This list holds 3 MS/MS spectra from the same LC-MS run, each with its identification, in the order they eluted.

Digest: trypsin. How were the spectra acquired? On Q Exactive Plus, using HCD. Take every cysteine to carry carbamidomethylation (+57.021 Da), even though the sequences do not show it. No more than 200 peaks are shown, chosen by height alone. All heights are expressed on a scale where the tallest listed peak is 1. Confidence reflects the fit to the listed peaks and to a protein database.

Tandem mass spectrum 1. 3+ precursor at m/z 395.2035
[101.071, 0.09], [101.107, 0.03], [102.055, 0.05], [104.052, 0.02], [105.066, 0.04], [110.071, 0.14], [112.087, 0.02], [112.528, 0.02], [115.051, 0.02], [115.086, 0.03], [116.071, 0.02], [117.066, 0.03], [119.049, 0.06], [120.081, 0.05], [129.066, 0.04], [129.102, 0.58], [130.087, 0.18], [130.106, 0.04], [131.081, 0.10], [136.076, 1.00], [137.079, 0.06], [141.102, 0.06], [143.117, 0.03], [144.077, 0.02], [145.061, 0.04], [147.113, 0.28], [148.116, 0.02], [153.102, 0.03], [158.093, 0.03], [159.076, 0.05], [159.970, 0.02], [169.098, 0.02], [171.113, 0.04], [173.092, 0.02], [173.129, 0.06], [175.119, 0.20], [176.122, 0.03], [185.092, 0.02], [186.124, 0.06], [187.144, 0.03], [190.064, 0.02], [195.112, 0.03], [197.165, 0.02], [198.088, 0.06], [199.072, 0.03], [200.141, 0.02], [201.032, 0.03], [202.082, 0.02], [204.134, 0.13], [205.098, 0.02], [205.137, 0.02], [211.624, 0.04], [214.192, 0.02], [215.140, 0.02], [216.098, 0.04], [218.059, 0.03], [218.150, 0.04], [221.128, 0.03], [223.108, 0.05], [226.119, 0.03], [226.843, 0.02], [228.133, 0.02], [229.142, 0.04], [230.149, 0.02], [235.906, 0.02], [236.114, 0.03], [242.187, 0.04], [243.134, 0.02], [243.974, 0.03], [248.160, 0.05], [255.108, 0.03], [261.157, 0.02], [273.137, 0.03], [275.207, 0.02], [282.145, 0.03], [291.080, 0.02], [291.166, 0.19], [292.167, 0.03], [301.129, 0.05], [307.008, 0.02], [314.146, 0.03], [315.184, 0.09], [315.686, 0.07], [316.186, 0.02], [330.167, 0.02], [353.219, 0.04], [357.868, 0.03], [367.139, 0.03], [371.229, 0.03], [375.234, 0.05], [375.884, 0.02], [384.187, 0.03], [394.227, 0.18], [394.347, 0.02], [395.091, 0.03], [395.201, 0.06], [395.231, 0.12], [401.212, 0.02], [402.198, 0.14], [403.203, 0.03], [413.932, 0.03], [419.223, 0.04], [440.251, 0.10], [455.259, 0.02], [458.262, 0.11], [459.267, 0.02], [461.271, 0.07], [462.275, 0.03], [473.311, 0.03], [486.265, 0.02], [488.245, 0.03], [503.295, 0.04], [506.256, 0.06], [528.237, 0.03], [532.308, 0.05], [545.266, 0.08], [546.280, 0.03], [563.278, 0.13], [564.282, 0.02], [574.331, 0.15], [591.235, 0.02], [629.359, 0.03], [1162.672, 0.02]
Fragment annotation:
147.113	y1
204.134	y2
291.166	y3
419.223	y4
506.256	y5
563.278	y6
282.145	y6^2
242.187	b2
371.229	b3
458.262	b4
129.102	y1-18
130.087	y1-17
186.124	y2-18
401.212	y4-18
402.198	y4-17
488.245	y5-18
545.266	y6-18
273.137	y6-18^2
353.219	b3-18
440.251	b4-18
101.107	a1
214.192	a2
395.201	precursor^3
117.066	internal GS-28
145.061	internal GS
198.088	internal SQ-18
215.140	internal IE-28
216.098	internal SQ
243.134	internal IE
330.167	internal IES
101.071	imm Q
102.055	imm E
136.076	imm Y
130.106	y1-18 iso1
137.079	imm Y iso1
148.116	y1 iso1
205.137	y2 iso1
292.167	y3 iso1
403.203	y4-17 iso1
459.267	b4 iso1
564.282	y6 iso1
Peptide: KIESYGSQSGK (0.99)
Modified residues: none
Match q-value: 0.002

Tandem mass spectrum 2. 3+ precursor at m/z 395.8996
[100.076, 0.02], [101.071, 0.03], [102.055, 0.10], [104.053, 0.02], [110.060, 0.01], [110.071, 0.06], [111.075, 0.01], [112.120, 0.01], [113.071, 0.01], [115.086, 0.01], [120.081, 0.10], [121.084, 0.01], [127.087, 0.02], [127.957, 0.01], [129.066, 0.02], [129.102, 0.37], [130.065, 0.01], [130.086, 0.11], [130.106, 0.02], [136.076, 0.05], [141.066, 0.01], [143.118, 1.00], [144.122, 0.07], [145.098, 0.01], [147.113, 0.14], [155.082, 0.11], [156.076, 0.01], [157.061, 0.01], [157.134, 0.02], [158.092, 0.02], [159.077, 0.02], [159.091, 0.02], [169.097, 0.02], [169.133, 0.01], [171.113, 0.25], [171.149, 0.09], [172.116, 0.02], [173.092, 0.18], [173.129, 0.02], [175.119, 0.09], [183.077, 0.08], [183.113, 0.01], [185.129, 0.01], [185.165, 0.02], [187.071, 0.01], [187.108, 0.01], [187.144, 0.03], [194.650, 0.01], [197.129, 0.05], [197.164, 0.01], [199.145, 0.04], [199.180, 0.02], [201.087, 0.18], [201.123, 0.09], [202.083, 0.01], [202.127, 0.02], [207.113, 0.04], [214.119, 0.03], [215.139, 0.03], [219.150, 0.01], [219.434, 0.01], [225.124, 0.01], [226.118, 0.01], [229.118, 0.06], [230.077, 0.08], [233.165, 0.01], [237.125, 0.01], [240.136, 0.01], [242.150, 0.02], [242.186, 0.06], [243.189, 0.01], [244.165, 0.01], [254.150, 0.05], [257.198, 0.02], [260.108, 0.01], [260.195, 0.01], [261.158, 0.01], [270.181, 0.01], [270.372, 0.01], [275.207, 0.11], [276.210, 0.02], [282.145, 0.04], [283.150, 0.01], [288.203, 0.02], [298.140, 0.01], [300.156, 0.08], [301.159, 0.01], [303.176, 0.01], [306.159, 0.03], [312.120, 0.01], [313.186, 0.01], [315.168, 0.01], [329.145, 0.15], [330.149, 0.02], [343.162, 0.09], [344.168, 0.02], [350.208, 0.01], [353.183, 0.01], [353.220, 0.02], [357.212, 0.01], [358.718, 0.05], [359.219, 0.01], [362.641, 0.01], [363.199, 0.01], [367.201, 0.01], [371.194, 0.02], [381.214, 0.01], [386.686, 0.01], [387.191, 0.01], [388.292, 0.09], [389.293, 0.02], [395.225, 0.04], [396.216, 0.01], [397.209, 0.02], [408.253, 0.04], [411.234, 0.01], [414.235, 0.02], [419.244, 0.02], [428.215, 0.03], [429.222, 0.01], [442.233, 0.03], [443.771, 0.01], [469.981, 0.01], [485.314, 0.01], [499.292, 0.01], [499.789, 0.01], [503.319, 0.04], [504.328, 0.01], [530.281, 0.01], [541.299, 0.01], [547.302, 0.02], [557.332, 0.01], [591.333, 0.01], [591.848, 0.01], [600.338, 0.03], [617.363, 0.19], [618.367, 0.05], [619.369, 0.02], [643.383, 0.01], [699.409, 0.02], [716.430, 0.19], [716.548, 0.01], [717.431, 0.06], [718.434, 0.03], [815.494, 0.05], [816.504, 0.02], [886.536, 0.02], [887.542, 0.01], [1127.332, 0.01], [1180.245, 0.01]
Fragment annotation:
147.113	y1
275.207	y2
388.292	y3
194.650	y3^2
503.319	y4
617.363	y5
716.430	y6
358.718	y6^2
815.494	y7
408.253	y7^2
886.536	y8
443.771	y8^2
171.113	b2
300.156	b3
371.194	b4
129.102	y1-18
130.086	y1-17
257.198	y2-18
600.338	y5-17
699.409	y6-17
350.208	y6-17^2
499.292	y9-18^2
282.145	b3-18
353.183	b4-18
143.118	a2
171.149	internal VV-28
173.092	internal EA-28
183.077	internal EA-18
199.145	internal VV
201.087	internal EA
201.123	internal VE-28
202.083	internal ND-28
214.119	internal VN
229.118	internal VE
230.077	internal ND
242.186	internal LK
270.181	internal AVV
313.186	internal VVN
329.145	internal VND
343.162	internal NDL
357.212	internal DLK
428.215	internal VVND
442.233	internal VNDL
102.055	imm E
130.106	y1-18 iso1
144.122	a2 iso1
172.116	b2 iso1
202.127	internal VE-28 iso1
243.189	internal LK iso1
276.210	y2 iso1
283.150	b3-18 iso1
301.159	b3 iso1
330.149	internal VND iso1
344.168	internal NDL iso1
359.219	y6^2 iso1
389.293	y3 iso1
429.222	internal VVND iso1
499.789	y9-18^2 iso1
618.367	y5 iso1
619.369	y5 iso2
717.431	y6 iso1
718.434	y6 iso2
816.504	y7 iso1
887.542	y8 iso1
Peptide: AVEAVVNDLKK (0.99)
Modified residues: none
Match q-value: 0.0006

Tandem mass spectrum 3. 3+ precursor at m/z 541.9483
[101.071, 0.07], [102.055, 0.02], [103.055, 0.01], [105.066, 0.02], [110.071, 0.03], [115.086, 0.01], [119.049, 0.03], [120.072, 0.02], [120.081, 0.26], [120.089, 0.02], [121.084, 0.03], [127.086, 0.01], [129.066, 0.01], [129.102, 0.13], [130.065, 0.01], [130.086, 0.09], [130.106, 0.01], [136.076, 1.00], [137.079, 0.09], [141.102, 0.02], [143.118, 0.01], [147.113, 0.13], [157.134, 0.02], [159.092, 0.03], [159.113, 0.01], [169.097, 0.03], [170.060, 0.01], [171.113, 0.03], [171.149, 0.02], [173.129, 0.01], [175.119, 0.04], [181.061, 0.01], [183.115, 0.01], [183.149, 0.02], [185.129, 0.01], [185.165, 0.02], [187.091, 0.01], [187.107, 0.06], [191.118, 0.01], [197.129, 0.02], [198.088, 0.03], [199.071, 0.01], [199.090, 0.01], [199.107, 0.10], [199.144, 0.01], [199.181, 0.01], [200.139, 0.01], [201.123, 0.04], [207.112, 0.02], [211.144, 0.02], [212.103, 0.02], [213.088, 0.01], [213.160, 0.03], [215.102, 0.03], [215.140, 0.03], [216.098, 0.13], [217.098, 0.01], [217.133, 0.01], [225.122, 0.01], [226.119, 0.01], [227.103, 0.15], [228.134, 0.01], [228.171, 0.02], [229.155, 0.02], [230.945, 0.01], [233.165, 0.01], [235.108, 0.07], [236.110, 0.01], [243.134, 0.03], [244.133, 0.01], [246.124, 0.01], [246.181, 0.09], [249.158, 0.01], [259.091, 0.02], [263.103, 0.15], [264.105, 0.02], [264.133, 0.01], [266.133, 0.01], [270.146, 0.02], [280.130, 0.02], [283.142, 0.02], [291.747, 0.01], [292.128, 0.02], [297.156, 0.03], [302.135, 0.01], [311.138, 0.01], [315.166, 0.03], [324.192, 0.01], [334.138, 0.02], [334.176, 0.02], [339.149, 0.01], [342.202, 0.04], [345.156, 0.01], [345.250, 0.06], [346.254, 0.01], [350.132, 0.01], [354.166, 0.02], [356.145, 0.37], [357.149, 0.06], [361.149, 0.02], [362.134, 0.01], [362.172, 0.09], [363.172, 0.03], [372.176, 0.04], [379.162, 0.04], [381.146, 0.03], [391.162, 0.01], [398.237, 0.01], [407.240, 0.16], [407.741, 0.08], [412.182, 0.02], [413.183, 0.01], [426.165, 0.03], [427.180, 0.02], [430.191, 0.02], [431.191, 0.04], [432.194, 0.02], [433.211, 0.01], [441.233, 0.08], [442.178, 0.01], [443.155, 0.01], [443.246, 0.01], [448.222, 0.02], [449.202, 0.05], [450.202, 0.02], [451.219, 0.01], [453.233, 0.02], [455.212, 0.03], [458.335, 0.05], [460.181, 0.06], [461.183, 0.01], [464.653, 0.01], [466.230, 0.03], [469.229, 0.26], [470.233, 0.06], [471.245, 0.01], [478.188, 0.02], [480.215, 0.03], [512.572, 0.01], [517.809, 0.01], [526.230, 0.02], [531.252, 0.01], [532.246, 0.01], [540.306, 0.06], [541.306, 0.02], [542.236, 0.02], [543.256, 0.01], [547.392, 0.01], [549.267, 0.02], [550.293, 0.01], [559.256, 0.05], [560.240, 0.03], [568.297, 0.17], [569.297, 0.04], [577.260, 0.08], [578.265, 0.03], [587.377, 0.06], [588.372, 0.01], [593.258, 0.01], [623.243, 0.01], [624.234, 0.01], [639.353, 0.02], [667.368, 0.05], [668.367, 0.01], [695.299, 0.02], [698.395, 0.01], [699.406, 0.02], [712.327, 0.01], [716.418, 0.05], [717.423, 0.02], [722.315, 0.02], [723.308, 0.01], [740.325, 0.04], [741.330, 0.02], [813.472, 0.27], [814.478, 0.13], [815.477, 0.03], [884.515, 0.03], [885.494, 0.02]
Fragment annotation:
147.113	y1
246.181	y2
345.250	y3
173.129	y3^2
458.335	y4
587.377	y5
716.418	y6
813.472	y7
407.240	y7^2
884.515	y8
263.103	b2
362.172	b3
449.202	b4
577.260	b5
740.325	b6
129.102	y1-18
130.086	y1-17
228.171	y2-18
229.155	y2-17
398.237	y7-18^2
431.191	b4-18
559.256	b5-18
560.240	b5-17
722.315	b6-18
235.108	a2
334.176	a3
549.267	a5
712.327	a6
141.102	internal AP-28
159.113	internal VS-28
169.097	internal AP
171.149	internal VV-28
185.165	internal IV-28
187.107	internal VS
198.088	internal SQ-18
199.107	internal PE-28
199.144	internal VV
213.160	internal IV
215.102	internal DV
215.140	internal EI-28
216.098	internal SQ
225.122	internal EI-18
227.103	internal PE
243.134	internal EI
259.091	internal EE
264.133	internal QY-28
292.128	internal QY
297.156	internal VSQ-18
302.135	internal DVS
315.166	internal VSQ
324.192	internal EIV-18
342.202	internal EIV
354.166	internal EEI-18
356.145	internal PEE
361.149	internal SQY-18
372.176	internal EEI
379.162	internal SQY
427.180	internal APEE
430.191	internal DVSQ
450.202	internal SQYA
469.229	internal PEEI
471.245	internal EEIV
568.297	internal PEEIV
667.368	internal PEEIVV
101.071	imm Q
102.055	imm E
120.081	imm F
136.076	imm Y
121.084	imm F iso1
130.106	y1-18 iso1
137.079	imm Y iso1
236.110	a2 iso1
264.105	b2 iso1
346.254	y3 iso1
357.149	internal PEE iso1
363.172	b3 iso1
407.741	y7^2 iso1
432.194	b4-18 iso1
470.233	internal PEEI iso1
569.297	internal PEEIV iso1
578.265	b5 iso1
668.367	internal PEEIVV iso1
717.423	y6 iso1
741.330	b6 iso1
814.478	y7 iso1
815.477	y7 iso2
Peptide: FDVSQYAPEEIVVK (0.99)
Modified residues: none
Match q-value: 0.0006